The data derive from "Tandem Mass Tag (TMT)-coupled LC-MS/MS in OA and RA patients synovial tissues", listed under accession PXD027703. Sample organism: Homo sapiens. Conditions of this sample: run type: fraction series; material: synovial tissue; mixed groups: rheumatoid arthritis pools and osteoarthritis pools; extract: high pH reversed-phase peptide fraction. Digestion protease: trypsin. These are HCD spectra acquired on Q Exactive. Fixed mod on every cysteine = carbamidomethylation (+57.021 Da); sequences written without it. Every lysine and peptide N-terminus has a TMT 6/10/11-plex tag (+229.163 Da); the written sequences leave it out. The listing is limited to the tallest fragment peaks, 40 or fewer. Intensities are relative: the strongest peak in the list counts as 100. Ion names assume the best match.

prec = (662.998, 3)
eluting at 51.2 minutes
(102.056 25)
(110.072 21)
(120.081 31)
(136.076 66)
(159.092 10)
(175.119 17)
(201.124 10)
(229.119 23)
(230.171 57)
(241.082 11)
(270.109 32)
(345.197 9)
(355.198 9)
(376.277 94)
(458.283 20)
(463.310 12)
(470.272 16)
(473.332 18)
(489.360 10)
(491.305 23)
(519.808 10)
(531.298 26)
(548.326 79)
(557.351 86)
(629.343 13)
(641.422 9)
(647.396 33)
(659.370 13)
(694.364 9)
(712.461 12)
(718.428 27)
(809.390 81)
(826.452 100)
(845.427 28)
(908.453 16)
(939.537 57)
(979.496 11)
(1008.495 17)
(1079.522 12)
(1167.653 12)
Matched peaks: 175.119 -> y1 +R, 659.370 -> y5, 845.427 -> y7 +GE, 1008.495 -> y8 +Y, 1079.522 -> y9 +A, 531.298 -> b3 +TAE, 694.364 -> b4 +Y, 809.390 -> b5 +D, 908.453 -> b6 +V, 979.496 -> b7 +A, 102.056 -> E immonium, 110.072 -> H immonium, 120.081 -> F immonium, 136.076 -> Y immonium, 230.171 -> whole tag
Peptide matches: {"TAEYDVAYGESHLFR": "99%"}
Modified residues: only the fixed ones; Elemental formula: C87[13C]4H132N21[15N]O28; Monoisotopic mass: 1985.9686 Da; Matched intensity: 37%; Backbone bonds with an ion: 8 of 14; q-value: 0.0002; Residues whose order the peaks leave open: T1-E3, G9-E10, S11-F14
Probable second peptide in the scan: DIVPGDIVEVAVGDK (3+), giving 376.277 -> y1, 458.283 -> b2, 491.305 -> y2, 548.326 -> y3, 557.351 -> b3, 647.396 -> y4, 718.428 -> y5, 826.452 -> b6, 939.537 -> b7, 1167.653 -> b9